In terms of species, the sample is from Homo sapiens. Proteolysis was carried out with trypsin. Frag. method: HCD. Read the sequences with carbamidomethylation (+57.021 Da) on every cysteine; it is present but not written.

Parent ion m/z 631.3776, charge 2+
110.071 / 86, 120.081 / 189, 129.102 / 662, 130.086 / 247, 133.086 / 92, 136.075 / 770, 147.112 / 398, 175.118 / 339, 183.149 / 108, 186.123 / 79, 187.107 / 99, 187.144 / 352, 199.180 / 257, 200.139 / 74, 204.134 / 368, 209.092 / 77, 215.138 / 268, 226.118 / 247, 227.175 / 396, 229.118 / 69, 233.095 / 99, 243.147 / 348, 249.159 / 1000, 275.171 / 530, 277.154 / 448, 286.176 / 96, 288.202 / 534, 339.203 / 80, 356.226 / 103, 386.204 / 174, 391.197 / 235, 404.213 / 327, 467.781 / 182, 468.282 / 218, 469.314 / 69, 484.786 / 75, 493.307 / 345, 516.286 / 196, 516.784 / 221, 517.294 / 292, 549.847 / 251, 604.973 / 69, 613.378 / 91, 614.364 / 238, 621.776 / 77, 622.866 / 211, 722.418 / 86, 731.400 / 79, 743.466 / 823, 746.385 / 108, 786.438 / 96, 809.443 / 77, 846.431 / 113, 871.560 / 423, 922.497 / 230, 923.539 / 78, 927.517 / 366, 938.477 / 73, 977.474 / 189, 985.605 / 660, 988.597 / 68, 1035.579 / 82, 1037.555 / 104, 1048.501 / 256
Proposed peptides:
* YLNKILIEAGK - 0.99
Mods: none
Molecular formula: C59H100N14O16
Precursor error: -2.8 ppm
Intensity explained: 63%
Cleavages seen: 9 of 10
From protein: Chloride channel CLIC-like protein 1 (CLCC1, Q96S66)
Location: 100-110
Taxon: Homo sapiens
Precursor neutral mass: 1260.741 Da
Stretches of unproven order: none
Ions assigned: 129.10 (y1-18), 130.09 (y1-17), 136.08 (imm. Y), 147.11 (y1), 186.12 (y2-18), 187.11 (y2-17), 199.18 (IL-28 internal), 204.13 (y2), 227.18 (IL internal), 243.15 (NK internal), 249.16 (a2), 275.17 (y3), 277.15 (b2), 356.23 (LNK internal), 386.20 (y4-18), 391.20 (b3), 404.21 (y4), 469.31 (LNKI internal), 484.79 (y9-17^2), 493.31 (y9^2), 517.29 (y5), 549.85 (y10^2), 614.36 (b5-18), 622.87 (precursor-17^2), 743.47 (y7), 871.56 (y8), 985.61 (y9)